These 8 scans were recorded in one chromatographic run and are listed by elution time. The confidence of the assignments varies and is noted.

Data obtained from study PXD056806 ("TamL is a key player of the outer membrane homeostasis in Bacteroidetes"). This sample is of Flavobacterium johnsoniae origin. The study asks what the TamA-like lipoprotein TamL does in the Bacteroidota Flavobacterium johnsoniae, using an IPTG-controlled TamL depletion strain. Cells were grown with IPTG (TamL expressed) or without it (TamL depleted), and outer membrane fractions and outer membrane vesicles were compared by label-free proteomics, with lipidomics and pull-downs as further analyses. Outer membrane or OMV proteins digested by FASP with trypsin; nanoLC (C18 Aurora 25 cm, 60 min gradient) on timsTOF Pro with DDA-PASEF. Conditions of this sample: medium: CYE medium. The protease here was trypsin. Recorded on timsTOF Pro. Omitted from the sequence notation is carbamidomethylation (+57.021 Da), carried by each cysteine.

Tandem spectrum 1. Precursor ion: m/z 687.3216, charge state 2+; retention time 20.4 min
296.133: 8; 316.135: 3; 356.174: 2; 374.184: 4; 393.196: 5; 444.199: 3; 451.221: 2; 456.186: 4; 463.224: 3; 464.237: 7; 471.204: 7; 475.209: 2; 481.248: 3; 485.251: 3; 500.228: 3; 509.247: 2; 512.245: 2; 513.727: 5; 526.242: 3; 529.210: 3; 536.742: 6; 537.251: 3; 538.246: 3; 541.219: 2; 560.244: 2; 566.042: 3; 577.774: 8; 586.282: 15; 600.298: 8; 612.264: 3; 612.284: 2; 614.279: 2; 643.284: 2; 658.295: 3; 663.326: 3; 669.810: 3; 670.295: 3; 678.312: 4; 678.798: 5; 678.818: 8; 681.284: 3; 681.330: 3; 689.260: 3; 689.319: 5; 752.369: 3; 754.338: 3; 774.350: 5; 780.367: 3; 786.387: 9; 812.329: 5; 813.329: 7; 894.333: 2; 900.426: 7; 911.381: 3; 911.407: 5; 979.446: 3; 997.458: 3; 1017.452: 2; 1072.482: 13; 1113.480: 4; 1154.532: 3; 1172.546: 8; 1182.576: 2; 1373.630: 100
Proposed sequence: AMVGN(deam)NVSHAMNK 0.90; AMVGNN(deam)VSHAMNK 0.05
Localization is not certain.
Modified residues: deamidation on N5
Cleavages seen: 7 of 12
Ions assigned under the best match:
296.133 → internal SHA
374.184 → y3-H2O+
456.186 → b5-H2O+
463.224 → y4+
536.742 → y10++
577.774 → y11-NH3++
586.282 → y11++
600.298 → y5+
643.284 → y12-NH3++
670.295 → b7-NH3+
678.312 → prec-H2O++
678.798 → prec-NH3++
774.350 → b8+
786.387 → y7+
900.426 → y8+
911.407 → b9+
997.458 → y9-H2O+
1072.482 → y10+
1113.480 → b11+
1154.532 → y11-NH3+
1373.630 → prec+

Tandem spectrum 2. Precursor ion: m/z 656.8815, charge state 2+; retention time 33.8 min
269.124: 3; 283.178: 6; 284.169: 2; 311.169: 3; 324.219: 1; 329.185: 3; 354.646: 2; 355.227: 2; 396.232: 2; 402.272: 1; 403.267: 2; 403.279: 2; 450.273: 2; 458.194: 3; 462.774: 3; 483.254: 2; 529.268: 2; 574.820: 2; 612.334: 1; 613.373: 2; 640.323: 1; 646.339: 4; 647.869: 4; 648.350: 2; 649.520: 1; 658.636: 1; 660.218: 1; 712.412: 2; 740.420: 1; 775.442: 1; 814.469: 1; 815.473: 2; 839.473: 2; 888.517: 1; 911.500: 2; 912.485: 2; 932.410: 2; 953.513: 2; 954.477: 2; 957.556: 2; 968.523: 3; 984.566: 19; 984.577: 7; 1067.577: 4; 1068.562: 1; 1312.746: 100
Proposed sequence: GGTIPLKEN(deam)GVVK 0.45; none of these 0.55
Ions assigned:
311.169 → b4-H2O+
329.185 → b4+
402.272 → y4+
574.820 → b12-H2O++
646.339 → y6+
647.869 → prec-H2O++
911.500 → b9+
968.523 → b10+
984.577 → y9+
1067.577 → b11+
1312.746 → prec+

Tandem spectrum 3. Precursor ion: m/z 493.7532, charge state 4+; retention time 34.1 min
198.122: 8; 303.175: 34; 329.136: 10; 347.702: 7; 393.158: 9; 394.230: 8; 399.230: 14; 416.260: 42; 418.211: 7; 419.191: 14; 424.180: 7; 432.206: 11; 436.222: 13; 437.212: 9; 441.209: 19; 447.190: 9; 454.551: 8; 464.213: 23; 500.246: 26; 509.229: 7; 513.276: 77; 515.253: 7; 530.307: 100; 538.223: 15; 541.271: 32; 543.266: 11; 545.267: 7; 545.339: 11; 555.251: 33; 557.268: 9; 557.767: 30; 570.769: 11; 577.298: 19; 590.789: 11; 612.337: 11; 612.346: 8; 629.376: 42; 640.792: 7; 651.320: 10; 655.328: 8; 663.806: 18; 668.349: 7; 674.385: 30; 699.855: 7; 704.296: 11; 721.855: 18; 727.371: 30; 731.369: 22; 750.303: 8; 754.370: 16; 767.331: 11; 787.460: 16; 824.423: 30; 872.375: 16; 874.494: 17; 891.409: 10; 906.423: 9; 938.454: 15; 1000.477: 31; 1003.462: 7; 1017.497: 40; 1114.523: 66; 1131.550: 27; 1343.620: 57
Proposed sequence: KGDYLDT(-h2o)NKNPDVNLGAR 0.25; KGDYLD(-h2o)TNKNPDVNLGAR 0.15; none of these 0.60
Localization is not certain.
Ions assigned under the best match:
303.175 → y3+
399.230 → y4-NH3+
416.260 → y4+
436.222 → a4+
441.209 → internal DT(-h2o)NK
447.190 → b4-NH3+
464.213 → b4+
500.246 → b9-H2O++
513.276 → y5-NH3+
530.307 → y5+
557.268 → b15+++
557.767 → b10-NH3++
577.298 → b5+
612.346 → y6-NH3+
629.376 → y6+
663.806 → b12-NH3++
721.855 → b13++
727.371 → y7-NH3+
824.423 → y8-NH3+
872.375 → b8-NH3+
938.454 → y9-NH3+
1000.477 → b9-NH3+
1017.497 → b9+
1114.523 → b10-NH3+
1131.550 → b10+
1343.620 → b12+

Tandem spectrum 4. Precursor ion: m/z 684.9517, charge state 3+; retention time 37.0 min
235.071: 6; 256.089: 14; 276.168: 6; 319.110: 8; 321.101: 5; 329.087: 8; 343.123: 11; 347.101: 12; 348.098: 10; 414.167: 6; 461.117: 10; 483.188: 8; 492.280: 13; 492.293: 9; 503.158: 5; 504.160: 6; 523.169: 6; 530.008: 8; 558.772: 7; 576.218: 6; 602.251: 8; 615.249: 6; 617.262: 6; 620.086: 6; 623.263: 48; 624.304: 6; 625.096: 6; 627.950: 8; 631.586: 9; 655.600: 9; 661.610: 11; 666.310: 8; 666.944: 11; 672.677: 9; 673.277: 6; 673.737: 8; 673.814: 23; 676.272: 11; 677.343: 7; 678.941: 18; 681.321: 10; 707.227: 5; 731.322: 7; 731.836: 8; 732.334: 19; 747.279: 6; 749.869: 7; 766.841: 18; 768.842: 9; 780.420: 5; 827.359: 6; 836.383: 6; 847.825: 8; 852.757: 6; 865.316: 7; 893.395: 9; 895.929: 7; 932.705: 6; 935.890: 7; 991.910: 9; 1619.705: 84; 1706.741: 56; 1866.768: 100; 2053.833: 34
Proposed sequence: ADCSSADGSSAGGHWN(deam)PTFK 0.80; none of these 0.20
Ions assigned:
276.168 → y2-H2O+
319.110 → a3+
329.087 → b3-H2O+
347.101 → b3+
492.280 → y4+
503.158 → b5-H2O+
673.814 → y13++
678.941 → prec-H2O+++
707.227 → b7+
731.322 → y14++
766.841 → y15++
1619.705 → y16+
1706.741 → y17+
1866.768 → y18+

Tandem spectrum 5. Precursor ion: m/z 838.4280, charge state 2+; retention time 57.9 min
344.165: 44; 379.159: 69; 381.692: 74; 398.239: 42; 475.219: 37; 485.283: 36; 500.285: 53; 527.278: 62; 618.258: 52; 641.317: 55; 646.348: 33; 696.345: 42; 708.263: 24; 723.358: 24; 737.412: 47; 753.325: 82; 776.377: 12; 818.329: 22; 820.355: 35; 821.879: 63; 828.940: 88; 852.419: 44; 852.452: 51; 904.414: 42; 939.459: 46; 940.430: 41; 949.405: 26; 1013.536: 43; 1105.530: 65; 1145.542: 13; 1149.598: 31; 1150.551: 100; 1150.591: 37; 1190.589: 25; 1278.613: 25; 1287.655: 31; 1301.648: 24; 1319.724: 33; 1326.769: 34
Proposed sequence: not identified

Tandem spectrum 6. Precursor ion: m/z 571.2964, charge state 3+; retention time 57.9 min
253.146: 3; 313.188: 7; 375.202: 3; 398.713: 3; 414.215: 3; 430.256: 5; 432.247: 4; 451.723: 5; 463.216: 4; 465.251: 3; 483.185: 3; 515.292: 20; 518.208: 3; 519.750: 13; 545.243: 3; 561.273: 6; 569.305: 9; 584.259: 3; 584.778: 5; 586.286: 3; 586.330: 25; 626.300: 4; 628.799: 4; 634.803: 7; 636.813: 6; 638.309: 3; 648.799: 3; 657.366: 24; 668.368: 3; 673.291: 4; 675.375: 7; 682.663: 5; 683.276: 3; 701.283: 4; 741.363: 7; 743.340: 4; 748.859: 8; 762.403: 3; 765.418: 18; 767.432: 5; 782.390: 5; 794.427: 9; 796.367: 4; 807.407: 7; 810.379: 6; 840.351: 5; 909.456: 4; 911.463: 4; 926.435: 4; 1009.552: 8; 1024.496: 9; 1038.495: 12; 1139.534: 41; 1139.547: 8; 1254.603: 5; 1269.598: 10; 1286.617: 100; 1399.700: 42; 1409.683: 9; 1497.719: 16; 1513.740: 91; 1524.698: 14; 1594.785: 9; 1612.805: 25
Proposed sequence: VVNLFTEDHAALTGS(-h2o)R 0.45; VVNLFTEDHAALT(-h2o)GSR 0.45; none of these 0.10
Localization is not certain.
Ions assigned under the best match:
313.188 → b3+
375.202 → internal NLF
483.185 → internal TEDH
515.292 → y5+
519.750 → y10++
561.273 → y11-H2O++
569.305 → y6-NH3+
586.330 → y6+
634.803 → y12-H2O++
657.366 → y7+
748.859 → y14-NH3++
794.427 → y8+
909.456 → y9+
1038.495 → y10+
1139.547 → y11+
1269.598 → y12-NH3+
1286.617 → y12+
1399.700 → y13+
1513.740 → y14+
1594.785 → y15-H2O+
1612.805 → y15+

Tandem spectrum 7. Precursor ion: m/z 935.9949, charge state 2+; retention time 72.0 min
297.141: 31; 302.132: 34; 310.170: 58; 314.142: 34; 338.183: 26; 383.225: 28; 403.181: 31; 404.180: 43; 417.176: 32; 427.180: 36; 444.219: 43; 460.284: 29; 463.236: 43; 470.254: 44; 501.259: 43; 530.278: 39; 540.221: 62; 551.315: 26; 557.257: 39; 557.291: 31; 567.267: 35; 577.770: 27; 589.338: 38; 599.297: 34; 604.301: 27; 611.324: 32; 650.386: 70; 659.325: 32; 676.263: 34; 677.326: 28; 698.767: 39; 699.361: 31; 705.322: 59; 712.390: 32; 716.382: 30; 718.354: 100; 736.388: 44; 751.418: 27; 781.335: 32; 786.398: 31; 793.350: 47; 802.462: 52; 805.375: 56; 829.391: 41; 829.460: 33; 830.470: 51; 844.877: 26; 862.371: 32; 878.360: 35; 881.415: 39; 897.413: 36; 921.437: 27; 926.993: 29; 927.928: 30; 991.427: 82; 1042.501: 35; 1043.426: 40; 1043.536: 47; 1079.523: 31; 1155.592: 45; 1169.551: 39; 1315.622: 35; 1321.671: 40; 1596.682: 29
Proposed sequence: TVVTSDLIN(deam)NYVLQYK 0.40; TVVTSDLINN(deam)YVLQYK 0.30; none of these 0.30
Localization is not certain.
Ions assigned under the best match:
310.170 → y2+
383.225 → b4-H2O+
470.254 → b5-H2O+
551.315 → y4+
650.386 → y5+
716.382 → b7+
786.398 → y13++
829.460 → b8+
926.993 → prec-H2O++
1042.501 → y8+
1155.592 → y9+

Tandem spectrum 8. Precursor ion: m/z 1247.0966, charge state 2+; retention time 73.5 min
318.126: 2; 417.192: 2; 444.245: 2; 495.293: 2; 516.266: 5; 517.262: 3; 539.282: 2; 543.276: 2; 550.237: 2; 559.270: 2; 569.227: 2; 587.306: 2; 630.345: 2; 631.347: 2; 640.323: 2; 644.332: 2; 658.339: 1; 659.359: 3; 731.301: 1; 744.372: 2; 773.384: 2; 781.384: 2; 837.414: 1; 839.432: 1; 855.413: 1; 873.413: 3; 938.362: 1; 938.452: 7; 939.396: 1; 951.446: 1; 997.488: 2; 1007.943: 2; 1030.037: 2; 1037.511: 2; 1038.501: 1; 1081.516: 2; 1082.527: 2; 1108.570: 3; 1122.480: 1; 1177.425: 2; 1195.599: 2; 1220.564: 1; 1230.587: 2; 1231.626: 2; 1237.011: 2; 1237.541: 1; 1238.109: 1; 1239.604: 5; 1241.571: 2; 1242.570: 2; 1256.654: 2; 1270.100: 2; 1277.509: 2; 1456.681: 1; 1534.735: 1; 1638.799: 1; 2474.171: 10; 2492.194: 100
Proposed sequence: VTTDVAANTSNYFAVTGDNGSLFK picked at isotope +1 0.50; VTTDVAANTSN(deam)YFAVTGDNGSLFK 0.30; VTTDVAAN(deam)TSNYFAVTGDNGSLFK 0.10; none of these 0.10
Ions assigned under the best match:
417.192 → b4+
516.266 → b5+
587.306 → b6+
630.345 → a7+
631.347 → a7+ M+1
640.323 → b7-H2O+
658.339 → b7+
837.414 → y8+
855.413 → b9-H2O+
938.452 → y9+
1037.511 → y10+
1038.501 → y20++
1108.570 → y11+
1220.564 → b12-NH3+
1238.109 → prec-NH3++
2492.194 → prec+